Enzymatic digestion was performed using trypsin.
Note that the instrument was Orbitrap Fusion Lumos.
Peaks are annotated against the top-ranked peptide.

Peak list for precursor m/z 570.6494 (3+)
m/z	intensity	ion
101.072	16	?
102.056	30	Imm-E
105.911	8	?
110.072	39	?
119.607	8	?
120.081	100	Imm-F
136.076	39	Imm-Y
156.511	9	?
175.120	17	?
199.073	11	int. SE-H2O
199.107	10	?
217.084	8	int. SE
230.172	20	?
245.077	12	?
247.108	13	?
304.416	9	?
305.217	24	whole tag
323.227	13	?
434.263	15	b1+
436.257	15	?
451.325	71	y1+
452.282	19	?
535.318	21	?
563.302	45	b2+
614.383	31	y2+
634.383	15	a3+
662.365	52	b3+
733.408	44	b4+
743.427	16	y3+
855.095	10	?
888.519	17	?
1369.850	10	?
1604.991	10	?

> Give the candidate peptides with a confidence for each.
(tmtpro)-EEVAFSEYK(tmtpro)
Match confidence: 99%
Runners-up: none found